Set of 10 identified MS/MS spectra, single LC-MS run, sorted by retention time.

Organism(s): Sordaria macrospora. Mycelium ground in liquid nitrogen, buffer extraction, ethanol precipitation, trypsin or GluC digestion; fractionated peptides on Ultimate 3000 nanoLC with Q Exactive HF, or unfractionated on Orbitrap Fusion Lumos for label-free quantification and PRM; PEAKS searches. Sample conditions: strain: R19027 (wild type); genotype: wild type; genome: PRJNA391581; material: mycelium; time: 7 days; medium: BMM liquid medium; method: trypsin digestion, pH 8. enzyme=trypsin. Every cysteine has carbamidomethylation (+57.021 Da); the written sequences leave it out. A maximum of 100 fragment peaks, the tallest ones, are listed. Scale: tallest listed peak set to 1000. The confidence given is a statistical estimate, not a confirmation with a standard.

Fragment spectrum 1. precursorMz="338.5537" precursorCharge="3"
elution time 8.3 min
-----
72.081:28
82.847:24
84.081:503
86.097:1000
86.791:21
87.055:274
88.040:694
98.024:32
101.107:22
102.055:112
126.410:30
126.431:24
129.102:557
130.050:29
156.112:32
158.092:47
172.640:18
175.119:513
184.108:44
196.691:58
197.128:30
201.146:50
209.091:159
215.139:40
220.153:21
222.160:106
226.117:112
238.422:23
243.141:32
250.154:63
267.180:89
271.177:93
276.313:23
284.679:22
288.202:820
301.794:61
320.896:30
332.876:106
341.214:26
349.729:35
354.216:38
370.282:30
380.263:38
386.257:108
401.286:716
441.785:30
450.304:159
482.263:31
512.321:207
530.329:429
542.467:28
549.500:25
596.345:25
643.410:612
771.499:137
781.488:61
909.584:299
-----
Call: NKKLEILR
Probability: 99%
Ions assigned: 175.119 y1, 288.202 y2, 401.286 y3, 201.146 y3^2+, 530.329 y4, 643.410 y5, 771.499 y6, 386.257 y6^2+, 450.304 y7^2+, 243.141 b2, 158.092 y1-NH3, 271.177 y2-NH3, 512.321 y4-H2O, 441.785 y7-NH3^2+, 226.117 b2-NH3, 354.216 b3-NH3, 596.345 b5-NH3, 87.055 a1, 332.876 prec-NH3^3+, 370.282 internal-KKL, 84.081 imm(K-NH3), 86.097 imm(L/I), 101.107 imm(K), 102.055 imm(E)

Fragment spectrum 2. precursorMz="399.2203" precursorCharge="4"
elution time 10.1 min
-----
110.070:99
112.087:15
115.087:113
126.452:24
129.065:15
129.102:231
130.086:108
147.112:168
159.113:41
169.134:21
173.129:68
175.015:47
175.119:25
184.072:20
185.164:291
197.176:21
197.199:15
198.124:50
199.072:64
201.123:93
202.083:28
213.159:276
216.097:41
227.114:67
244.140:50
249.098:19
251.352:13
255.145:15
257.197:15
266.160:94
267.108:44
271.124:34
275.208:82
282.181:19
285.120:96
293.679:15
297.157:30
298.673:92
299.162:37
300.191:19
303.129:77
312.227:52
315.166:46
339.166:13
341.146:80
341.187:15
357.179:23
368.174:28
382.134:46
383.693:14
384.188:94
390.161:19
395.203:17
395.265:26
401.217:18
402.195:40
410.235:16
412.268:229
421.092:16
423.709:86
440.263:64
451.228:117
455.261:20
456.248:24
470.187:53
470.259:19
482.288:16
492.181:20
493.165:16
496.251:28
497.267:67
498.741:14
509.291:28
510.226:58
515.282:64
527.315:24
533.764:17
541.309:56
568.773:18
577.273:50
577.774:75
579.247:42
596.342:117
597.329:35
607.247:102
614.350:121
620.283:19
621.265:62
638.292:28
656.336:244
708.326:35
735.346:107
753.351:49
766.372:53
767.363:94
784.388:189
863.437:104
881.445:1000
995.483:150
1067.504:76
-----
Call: LVVTNSVPQDEHKK
Probability: 99%
Ions assigned: 147.112 y1, 275.208 y2, 412.268 y3, 541.309 y4, 656.336 y5, 784.388 y6, 881.445 y7, 213.159 b2, 312.227 b3, 527.315 b5, 614.350 b6, 129.102 y1-H2O, 130.086 y1-NH3, 257.197 y2-H2O, 198.124 y3-NH3^2+, 767.363 y6-NH3, 383.693 y6-H2O^2+, 384.188 y6-NH3^2+, 863.437 y7-H2O, 395.265 b4-H2O, 596.342 b6-H2O, 597.329 b6-NH3, 185.164 a2, 173.129 internal-VT-CO, 184.072 internal-NS-H2O, 201.123 internal-VT, 202.083 internal-NS, 216.097 internal-TN, 249.098 internal-EH-H2O, 266.160 internal-HK, 267.108 internal-EH, 282.181 internal-VVT-H2O, 285.120 internal-TNS-H2O, 297.157 internal-VTN-H2O, 300.191 internal-VVT, 303.129 internal-TNS, 315.166 internal-VTN, 341.146 internal-PQD, 382.134 internal-DEH, 395.203 internal-EHK, 402.195 internal-VTNS, 470.187 internal-PQDE, 607.247 internal-PQDEH, 735.346 internal-PQDEHK, 110.070 imm(H)

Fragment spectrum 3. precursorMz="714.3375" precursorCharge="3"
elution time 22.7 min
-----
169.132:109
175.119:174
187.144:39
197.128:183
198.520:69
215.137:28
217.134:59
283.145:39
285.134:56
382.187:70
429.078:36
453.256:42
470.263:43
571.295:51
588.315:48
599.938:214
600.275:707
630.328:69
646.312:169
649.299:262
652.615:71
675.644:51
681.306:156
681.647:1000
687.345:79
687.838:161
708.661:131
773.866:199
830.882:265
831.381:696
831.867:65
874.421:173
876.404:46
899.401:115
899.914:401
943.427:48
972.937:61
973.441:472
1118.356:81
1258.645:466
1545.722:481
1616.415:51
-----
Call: VPFHDGDDAGLSQRPGTSER
Probability: 90%
Ions assigned: 175.119 y1, 646.312 y6, 1258.645 y12, 687.345 y13^2+, 1545.722 y15, 830.882 y16^2+, 899.401 y17^2+, 599.938 y17^3+, 972.937 y18^2+, 197.128 b2, 169.132 a2, 708.661 prec-NH3^3+, 382.187 internal-PFH

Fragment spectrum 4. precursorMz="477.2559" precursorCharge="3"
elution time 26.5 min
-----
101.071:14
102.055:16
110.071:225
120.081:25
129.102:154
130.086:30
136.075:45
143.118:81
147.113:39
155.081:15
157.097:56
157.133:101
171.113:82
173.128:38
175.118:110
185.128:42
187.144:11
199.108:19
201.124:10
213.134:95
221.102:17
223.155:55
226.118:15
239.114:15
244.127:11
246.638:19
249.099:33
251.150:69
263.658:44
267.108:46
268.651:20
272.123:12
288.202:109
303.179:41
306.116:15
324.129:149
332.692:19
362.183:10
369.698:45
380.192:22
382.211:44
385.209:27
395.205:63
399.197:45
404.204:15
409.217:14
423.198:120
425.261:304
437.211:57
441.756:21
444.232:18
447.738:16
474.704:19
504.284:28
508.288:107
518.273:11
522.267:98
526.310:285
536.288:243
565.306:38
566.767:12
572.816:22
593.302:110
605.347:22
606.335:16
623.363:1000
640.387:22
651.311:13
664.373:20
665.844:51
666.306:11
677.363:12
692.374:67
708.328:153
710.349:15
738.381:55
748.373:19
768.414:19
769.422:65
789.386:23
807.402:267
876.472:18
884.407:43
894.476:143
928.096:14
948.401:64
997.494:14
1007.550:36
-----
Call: VGEHIGVDPTHIR
Probability: 99%
Ions assigned: 175.118 y1, 288.202 y2, 425.261 y3, 213.134 y3^2+, 526.310 y4, 263.658 y4^2+, 623.363 y5, 738.381 y6, 369.698 y6^2+, 894.476 y8, 447.738 y8^2+, 504.284 y9^2+, 572.816 y10^2+, 382.211 y10^3+, 665.844 y12^2+, 444.232 y12^3+, 157.097 b2, 423.198 b4, 536.288 b5, 593.302 b6, 692.374 b7, 807.402 b8, 404.204 b8^2+, 605.347 y5-H2O, 606.335 y5-NH3, 303.179 y5-H2O^2+, 876.472 y8-H2O, 518.273 b5-H2O, 789.386 b8-H2O, 129.102 a2, 395.205 a4, 508.288 a5, 565.306 a6, 664.373 a7, 143.118 internal-IG-CO, 171.113 internal-IG, 199.108 internal-PT, 221.102 internal-TH-H2O, 223.155 internal-HI-CO, 239.114 internal-TH, 249.099 internal-EH-H2O, 251.150 internal-HI, 267.108 internal-EH, 272.123 internal-GVD, 324.129 internal-GEH, 362.183 internal-EHI-H2O, 380.192 internal-EHI, 385.209 internal-IGVD, 437.211 internal-GEHI, 102.055 imm(E), 110.071 imm(H)

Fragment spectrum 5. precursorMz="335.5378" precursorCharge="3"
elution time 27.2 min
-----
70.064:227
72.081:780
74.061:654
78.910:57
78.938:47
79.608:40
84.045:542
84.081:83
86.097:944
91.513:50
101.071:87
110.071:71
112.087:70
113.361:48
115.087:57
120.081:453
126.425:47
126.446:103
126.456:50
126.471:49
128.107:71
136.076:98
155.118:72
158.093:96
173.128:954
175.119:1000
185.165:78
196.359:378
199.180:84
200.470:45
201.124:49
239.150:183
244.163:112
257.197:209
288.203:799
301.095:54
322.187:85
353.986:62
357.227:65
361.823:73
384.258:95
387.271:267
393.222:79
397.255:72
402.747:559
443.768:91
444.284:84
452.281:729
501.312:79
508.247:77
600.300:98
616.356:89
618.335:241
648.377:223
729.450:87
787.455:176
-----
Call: TVRFNVLR
Probability: 99%
Ions assigned: 175.119 y1, 288.203 y2, 387.271 y3, 501.312 y4, 648.377 y5, 402.747 y6^2+, 452.281 y7^2+, 201.124 b2, 357.227 b3, 618.335 b5, 158.093 y1-NH3, 787.455 y6-NH3, 443.768 y7-NH3^2+, 74.061 a1, 173.128 a2, 72.081 imm(V), 86.097 imm(L/I), 112.087 imm(R-NH3), 120.081 imm(F)

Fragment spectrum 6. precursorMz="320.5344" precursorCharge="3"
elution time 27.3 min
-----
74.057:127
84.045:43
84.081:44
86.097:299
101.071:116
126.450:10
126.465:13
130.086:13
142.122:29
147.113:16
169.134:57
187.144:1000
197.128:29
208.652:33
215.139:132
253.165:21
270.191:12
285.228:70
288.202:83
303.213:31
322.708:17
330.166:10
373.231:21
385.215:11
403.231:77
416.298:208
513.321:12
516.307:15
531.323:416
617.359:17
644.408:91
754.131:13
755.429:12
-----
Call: TLTLDLRK
Probability: 99%
Ions assigned: 147.113 y1, 303.213 y2, 416.298 y3, 208.652 y3^2+, 531.323 y4, 644.408 y5, 322.708 y5^2+, 373.231 y6^2+, 215.139 b2, 130.086 y1-NH3, 197.128 b2-H2O, 187.144 a2, 270.191 internal-LR, 330.166 internal-TLD, 385.215 internal-DLR, 84.081 imm(K-NH3), 86.097 imm(L/I)

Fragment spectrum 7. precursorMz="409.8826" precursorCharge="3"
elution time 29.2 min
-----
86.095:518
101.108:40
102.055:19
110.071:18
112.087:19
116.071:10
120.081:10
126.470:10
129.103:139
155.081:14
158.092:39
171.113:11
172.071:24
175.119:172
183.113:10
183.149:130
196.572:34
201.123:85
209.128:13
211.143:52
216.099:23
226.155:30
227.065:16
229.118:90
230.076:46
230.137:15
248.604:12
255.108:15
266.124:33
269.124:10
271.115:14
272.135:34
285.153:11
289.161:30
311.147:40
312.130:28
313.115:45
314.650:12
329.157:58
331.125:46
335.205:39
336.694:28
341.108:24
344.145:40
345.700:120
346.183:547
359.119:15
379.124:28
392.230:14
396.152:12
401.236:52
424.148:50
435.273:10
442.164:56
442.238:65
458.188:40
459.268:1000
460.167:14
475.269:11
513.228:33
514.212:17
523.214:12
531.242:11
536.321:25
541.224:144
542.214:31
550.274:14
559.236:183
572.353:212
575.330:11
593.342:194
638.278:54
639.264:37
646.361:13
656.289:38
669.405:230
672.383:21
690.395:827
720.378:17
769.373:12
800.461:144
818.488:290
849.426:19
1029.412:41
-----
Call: VEDNTPILGNR
Probability: 99%
Ions assigned: 175.119 y1, 289.161 y2, 346.183 y3, 459.268 y4, 230.137 y4^2+, 572.353 y5, 669.405 y6, 335.205 y6^2+, 229.118 b2, 344.145 b3, 458.188 b4, 559.236 b5, 656.289 b6, 769.373 b7, 158.092 y1-NH3, 272.135 y2-NH3, 329.157 y3-NH3, 442.238 y4-NH3, 541.224 b5-H2O, 542.214 b5-NH3, 638.278 b6-H2O, 639.264 b6-NH3, 201.123 a2, 531.242 a5, 171.113 internal-LG, 172.071 internal-GN, 183.149 internal-PI-CO, 211.143 internal-PI, 216.099 internal-NT, 230.076 internal-DN, 285.153 internal-LGN, 313.115 internal-DNT-H2O, 331.125 internal-DNT, 341.108 internal-EDN-H2O, 359.119 internal-EDN, 460.167 internal-EDNT, 86.095 imm(L/I), 102.055 imm(E), 112.087 imm(R-NH3)

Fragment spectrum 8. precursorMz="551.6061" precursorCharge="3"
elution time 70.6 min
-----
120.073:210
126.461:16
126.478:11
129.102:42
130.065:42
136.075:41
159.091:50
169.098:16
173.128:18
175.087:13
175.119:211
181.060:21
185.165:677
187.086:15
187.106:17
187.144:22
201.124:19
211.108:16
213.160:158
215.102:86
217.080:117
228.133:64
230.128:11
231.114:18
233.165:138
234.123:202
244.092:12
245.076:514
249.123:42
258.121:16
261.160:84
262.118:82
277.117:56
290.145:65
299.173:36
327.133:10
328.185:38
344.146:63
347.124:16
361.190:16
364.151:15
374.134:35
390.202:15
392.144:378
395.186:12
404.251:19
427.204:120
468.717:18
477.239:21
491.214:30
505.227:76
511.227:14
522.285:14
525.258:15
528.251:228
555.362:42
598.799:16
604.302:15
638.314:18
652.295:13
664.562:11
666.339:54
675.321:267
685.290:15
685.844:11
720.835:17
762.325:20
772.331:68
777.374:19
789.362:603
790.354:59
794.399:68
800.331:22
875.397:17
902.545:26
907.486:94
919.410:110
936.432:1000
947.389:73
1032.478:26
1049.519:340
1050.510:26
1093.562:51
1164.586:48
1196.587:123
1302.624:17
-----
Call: IVDEFLFNFTHDR
Probability: 99%
Ions assigned: 175.119 y1, 290.145 y2, 427.204 y3, 528.251 y4, 675.321 y5, 789.362 y6, 395.186 y6^2+, 936.432 y7, 468.717 y7^2+, 1049.519 y8, 525.258 y8^2+, 1196.587 y9, 598.799 y9^2+, 720.835 y11^2+, 213.160 b2, 328.185 b3, 604.302 b5, 511.227 y4-NH3, 772.331 y6-NH3, 919.410 y7-NH3, 1032.478 y8-NH3, 185.165 a2, 187.106 internal-VD-CO, 215.102 internal-VD, 217.080 internal-DE-CO, 231.114 internal-FT-H2O, 233.165 internal-FL-CO, 245.076 internal-DE, 249.123 internal-FT, 261.160 internal-FL, 277.117 internal-EF, 344.146 internal-VDE, 374.134 internal-DEF-H2O, 390.202 internal-EFL, 392.144 internal-DEF, 491.214 internal-VDEF, 505.227 internal-DEFL
Probably co-isolated: NFVQAWLQDFKEK [z=3] - 262.118 b2, 361.190 b3, 404.251 y3, 794.399 y6, 907.486 y7, 1093.562 y8

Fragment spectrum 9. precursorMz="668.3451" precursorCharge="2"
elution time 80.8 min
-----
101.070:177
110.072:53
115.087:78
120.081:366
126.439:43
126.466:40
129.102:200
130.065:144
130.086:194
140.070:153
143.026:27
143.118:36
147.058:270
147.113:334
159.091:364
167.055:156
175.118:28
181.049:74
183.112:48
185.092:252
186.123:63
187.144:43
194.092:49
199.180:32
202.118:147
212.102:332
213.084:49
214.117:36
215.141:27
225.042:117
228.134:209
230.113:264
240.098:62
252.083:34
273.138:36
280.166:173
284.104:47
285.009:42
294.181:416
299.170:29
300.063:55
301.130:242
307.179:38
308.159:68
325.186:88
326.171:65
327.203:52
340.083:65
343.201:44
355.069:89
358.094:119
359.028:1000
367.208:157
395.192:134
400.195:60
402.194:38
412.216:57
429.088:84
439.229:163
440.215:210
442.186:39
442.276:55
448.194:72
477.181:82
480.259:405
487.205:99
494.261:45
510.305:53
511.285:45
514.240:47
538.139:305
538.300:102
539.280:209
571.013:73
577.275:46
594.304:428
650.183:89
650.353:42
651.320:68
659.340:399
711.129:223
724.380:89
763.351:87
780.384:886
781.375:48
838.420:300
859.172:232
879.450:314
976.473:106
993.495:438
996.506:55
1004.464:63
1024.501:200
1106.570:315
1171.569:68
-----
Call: QTLNVWNWFK
Probability: 99%
Ions assigned: 147.113 y1, 294.181 y2, 480.259 y3, 594.304 y4, 780.384 y5, 879.450 y6, 993.495 y7, 1106.570 y8, 230.113 b2, 343.201 b3, 129.102 y1-H2O, 130.086 y1-NH3, 577.275 y4-NH3, 763.351 y5-NH3, 976.473 y7-NH3, 212.102 b2-H2O, 213.084 b2-NH3, 325.186 b3-H2O, 326.171 b3-NH3, 439.229 b4-H2O, 440.215 b4-NH3, 538.300 b5-H2O, 539.280 b5-NH3, 724.380 b6-H2O, 838.420 b7-H2O, 1024.501 b8-H2O, 1171.569 b9-H2O, 101.070 a1, 202.118 a2, 659.340 prec-H2O^2+, 186.123 internal-NV-CO, 187.144 internal-TL-CO, 214.117 internal-NV, 215.141 internal-TL, 228.134 internal-LN, 301.130 internal-WN, 327.203 internal-LNV, 400.195 internal-NVW, 448.194 internal-NWF, 487.205 internal-WNW, 514.240 internal-NVWN, 120.081 imm(F), 159.091 imm(W)

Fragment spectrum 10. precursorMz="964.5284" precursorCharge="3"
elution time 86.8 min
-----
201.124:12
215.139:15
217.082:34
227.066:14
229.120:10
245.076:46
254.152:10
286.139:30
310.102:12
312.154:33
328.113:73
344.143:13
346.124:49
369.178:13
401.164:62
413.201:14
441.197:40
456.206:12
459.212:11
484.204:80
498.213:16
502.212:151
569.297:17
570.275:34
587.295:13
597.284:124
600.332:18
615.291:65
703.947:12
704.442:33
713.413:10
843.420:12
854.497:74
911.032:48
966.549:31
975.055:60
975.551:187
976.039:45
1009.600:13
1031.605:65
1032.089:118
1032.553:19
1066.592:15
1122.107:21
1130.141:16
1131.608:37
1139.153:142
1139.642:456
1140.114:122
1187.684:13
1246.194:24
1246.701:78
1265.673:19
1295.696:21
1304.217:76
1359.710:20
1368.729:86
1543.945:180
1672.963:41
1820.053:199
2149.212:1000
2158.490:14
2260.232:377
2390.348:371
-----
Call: GVEDTIQSLEFEHGIILRPGLILGER
Probability: 90%
Ions assigned: 854.497 y8, 703.947 y13^2+, 1543.945 y14, 1672.963 y15, 1820.053 y16, 975.055 y17^2+, 1031.605 y18^2+, 2149.212 y19, 1139.153 y20^2+, 2390.348 y21, 1246.194 y22^2+, 286.139 b3, 401.164 b4, 502.212 b5, 615.291 b6, 229.120 y4-NH3^2+, 966.549 y17-NH3^2+, 1066.592 y19-NH3^2+, 2260.232 y20-NH3, 1130.141 y20-H2O^2+, 1359.710 y24-NH3^2+, 484.204 b5-H2O, 597.284 b6-H2O, 201.124 internal-SL, 215.139 internal-TI, 217.082 internal-DT, 227.066 internal-ED-H2O, 245.076 internal-ED, 328.113 internal-EDT-H2O, 344.143 internal-VED, 346.124 internal-EDT